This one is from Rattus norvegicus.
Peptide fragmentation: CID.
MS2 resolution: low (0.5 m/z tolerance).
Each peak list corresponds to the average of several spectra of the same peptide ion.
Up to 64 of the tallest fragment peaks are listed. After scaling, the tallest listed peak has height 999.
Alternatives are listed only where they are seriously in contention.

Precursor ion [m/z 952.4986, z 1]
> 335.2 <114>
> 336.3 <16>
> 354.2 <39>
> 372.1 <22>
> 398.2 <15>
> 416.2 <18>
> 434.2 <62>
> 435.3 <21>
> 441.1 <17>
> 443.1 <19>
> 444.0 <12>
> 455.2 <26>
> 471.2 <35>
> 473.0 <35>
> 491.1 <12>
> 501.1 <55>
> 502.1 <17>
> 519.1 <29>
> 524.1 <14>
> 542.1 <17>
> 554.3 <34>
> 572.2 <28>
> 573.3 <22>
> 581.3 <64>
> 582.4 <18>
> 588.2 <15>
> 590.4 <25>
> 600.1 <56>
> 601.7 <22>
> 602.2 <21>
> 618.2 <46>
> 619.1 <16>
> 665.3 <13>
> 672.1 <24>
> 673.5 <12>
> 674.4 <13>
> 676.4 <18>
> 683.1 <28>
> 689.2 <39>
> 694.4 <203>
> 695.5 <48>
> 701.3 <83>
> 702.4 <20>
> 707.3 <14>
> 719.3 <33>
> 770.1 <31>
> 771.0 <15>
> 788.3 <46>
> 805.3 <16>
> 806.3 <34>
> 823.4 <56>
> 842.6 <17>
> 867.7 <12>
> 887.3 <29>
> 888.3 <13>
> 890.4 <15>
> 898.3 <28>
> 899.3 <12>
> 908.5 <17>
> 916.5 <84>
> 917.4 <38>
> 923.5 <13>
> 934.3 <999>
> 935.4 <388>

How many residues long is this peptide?
A total of 8 residues.

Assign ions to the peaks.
{"335.2": "y3 +TSK", "694.4": "y6 +LFV", "701.3": "b6-H2O", "788.3": "b7-H2O", "934.3": "precursor-H2O", "695.5": "y6 isotope", "702.4": "b6-H2O isotope"}

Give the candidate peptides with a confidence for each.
{"EELFVTSK": "99%"}

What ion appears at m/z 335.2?
The ion y3 gives the peak at m/z 335.2; it corresponds to the last 3 residues (TSK), charge 1+.

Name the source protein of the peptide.
Aldo-keto reductase family 1 member A1 (Akr1a1, P51635), residues 73 to 80.

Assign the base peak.
The ion precursor-H2O accounts for m/z 934.3: the whole peptide after loss of water.

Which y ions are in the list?
y3 and y6.